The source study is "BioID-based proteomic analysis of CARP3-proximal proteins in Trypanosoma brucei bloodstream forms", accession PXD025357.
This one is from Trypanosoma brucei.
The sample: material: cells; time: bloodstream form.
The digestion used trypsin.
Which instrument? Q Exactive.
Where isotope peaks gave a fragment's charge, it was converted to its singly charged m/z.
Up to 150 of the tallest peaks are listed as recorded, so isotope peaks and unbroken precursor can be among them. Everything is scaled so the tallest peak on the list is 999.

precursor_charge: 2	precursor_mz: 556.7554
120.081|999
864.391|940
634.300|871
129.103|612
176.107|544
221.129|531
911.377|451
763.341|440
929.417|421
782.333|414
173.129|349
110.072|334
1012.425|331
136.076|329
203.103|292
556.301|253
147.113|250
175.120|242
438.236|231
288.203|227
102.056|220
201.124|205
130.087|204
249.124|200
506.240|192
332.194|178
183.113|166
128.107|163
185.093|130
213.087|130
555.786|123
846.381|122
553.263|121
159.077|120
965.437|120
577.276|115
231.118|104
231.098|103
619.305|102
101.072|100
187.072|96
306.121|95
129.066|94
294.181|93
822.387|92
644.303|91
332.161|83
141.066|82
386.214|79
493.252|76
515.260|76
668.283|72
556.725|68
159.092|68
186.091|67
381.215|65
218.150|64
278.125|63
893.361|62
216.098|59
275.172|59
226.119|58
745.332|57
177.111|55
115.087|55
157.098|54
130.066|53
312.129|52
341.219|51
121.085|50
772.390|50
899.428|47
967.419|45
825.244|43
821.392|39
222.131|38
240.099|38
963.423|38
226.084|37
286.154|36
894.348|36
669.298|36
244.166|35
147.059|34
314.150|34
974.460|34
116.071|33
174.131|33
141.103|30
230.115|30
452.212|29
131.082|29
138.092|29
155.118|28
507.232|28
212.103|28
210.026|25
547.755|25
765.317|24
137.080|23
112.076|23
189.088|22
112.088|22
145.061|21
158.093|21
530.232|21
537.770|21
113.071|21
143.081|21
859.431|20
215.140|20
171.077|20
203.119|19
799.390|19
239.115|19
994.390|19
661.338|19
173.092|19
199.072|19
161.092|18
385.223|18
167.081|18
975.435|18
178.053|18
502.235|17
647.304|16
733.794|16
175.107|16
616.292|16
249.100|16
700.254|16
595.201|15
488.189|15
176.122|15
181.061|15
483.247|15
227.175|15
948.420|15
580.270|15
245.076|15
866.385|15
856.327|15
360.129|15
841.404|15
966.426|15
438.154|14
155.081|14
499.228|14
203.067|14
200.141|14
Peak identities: y1 +K = 147.113; y2 +A = 218.150; y3 +G = 275.172; y4 +G = 332.194; y5 +C[+71.0371] = 506.240; y6 +A = 577.276; y7 +G = 634.300; y8 +E = 763.341; y9 +T = 864.391; y10 +T = 965.437; b2 +FT = 249.124; y1-H2O = 129.103; y1-NH3 = 130.087; y2-H2O = 200.141; y2-NH3 = 201.124; y8-H2O = 745.332; y9-H2O = 846.381; y10-NH3 = 948.420; b3-H2O = 332.161; a2 = 221.129; parent-H2O(2+) = 547.755; imm(E) = 102.056; imm(F) = 120.081; imm(F) M+1 = 121.085; a2 M+1 = 222.131
Peptide call: FTTEGAC[+71.0371]GGAK (prob. 90%)
Modified residues: propionamide on C7; Elemental formula: C46H73N13O17S; Cleavages seen: 10 of 10; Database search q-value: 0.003; From protein: Hexose transporter (Tb10.6k15.2040, Q38AC0); Location: 72-82; Measured neutral mass: 1111.496 Da